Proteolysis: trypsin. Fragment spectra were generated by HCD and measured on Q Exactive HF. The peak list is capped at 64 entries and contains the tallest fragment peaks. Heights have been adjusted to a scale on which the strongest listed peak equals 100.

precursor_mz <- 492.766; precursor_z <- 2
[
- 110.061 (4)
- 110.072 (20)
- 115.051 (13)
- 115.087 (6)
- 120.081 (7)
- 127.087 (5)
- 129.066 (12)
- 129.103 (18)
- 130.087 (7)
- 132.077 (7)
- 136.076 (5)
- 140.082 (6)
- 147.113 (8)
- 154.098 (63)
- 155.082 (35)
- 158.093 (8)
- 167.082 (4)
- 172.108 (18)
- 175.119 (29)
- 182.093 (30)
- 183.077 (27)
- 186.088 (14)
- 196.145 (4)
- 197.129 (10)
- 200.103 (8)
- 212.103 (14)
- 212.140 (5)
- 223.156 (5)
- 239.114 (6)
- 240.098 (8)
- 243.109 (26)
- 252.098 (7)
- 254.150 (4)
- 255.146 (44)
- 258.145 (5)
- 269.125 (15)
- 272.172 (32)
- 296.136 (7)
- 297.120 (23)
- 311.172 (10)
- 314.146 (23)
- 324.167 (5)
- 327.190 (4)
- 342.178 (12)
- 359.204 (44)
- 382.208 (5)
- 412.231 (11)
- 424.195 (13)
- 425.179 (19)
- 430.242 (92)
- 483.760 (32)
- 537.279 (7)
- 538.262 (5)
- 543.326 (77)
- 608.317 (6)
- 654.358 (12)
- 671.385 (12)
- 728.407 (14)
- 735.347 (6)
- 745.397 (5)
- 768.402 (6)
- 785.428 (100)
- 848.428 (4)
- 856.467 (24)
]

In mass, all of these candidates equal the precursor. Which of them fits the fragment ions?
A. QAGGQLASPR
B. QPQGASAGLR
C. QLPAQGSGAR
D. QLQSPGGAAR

Final answer: A, QAGGQLASPR. The b and y ion matches total 11 for A, 2 for B, 2 for C and 2 for D.

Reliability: very strong
Fragment assignments:
int. GG: 115.051
int. AG: 129.066
y1-NH3: 158.093
a2: 172.108
y1: 175.119
b2-H2O: 182.093
b2-NH3: 183.077
int. GQ: 186.088
b2: 200.103
b3-H2O: 239.114
b3-NH3: 240.098
int. GGQ: 243.109
y2-NH3: 255.146
y2: 272.172
b4-H2O: 296.136
b4-NH3: 297.120
b4: 314.146
y6-H2O²⁺: 327.190
y3-NH3: 342.178
y3: 359.204
y4-H2O: 412.231
b5-H2O: 424.195
b5-NH3: 425.179
y4: 430.242
prec-H2O²⁺: 483.760
b6-H2O: 537.279
b6-NH3: 538.262
y5: 543.326
b7-H2O: 608.317
y6-NH3: 654.358
y6: 671.385
y7: 728.407
y8-NH3: 768.402
y8: 785.428
y9: 856.467